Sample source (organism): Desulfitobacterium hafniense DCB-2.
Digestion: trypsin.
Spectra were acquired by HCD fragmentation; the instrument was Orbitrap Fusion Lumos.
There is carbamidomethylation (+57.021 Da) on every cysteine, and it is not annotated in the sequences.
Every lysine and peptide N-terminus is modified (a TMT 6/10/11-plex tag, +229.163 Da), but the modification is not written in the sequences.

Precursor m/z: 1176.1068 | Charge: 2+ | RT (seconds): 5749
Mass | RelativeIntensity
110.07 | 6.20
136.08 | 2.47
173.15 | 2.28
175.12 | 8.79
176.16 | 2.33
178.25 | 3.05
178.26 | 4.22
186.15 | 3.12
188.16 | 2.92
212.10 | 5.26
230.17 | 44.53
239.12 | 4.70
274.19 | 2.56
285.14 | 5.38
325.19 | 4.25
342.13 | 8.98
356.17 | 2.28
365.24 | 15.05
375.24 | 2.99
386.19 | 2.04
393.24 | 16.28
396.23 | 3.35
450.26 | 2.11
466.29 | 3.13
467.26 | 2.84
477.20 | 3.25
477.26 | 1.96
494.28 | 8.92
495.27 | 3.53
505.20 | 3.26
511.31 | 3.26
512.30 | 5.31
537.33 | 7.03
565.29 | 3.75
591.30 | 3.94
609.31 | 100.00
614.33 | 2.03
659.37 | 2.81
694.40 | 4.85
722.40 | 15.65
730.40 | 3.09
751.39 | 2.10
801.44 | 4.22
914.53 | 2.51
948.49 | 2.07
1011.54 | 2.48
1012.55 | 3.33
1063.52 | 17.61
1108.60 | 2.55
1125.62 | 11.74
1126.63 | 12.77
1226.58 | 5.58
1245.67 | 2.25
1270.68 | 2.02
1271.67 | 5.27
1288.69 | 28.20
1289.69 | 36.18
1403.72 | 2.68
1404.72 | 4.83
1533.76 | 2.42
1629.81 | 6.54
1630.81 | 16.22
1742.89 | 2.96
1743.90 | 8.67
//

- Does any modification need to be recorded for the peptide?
  No modification to report.

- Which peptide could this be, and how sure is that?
  YTDLPEDYPNLAAFHTVR [very high]

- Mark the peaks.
  m/z 110.07: imm(H)
m/z 136.08: imm(Y)
m/z 175.12: y1
m/z 212.10: PN internal
m/z 230.17: intact tag
m/z 239.12: HT internal
m/z 274.19: y2
m/z 285.14: FH internal
m/z 325.19: PNL internal
m/z 342.13: PED internal
m/z 356.17: AFH internal
m/z 365.24: a1
m/z 375.24: y3
m/z 386.19: FHT internal
m/z 393.24: b1
m/z 396.23: PNLA internal
m/z 466.29: a2
m/z 467.26: PNLAA internal
m/z 494.28: b2
m/z 495.27: y4-NH3
m/z 505.20: PEDY internal
m/z 512.30: y4
m/z 591.30: b3-H2O
m/z 609.31: b3
m/z 614.33: PNLAAF internal
m/z 659.37: y5
m/z 694.40: a4
m/z 722.40: b4
m/z 730.40: y6
m/z 801.44: y7
m/z 914.53: y8
m/z 948.49: b6
m/z 1011.54: y9-NH3
m/z 1063.52: b7
m/z 1108.60: y10-NH3
m/z 1125.62: y10
m/z 1126.63: y10 iso1
m/z 1226.58: b8
m/z 1270.68: y11-H2O
m/z 1271.67: y11-NH3
m/z 1288.69: y11
m/z 1289.69: y11 iso1
m/z 1403.72: y12
m/z 1629.81: y14
m/z 1742.89: y15

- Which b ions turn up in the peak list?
  b1, b2, b3, b4, b6, b7 and b8.

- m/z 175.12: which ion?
  Ion y1 is the peak at m/z 175.12: the last residue (R), charge 1+.

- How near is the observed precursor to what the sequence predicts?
  Calc. m/z 1176.0971, error +8.2 ppm.

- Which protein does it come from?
  Sulfite reductase, dissimilatory-type alpha subunit (Dhaf_0252, B8G0Q1), residues 71 to 88.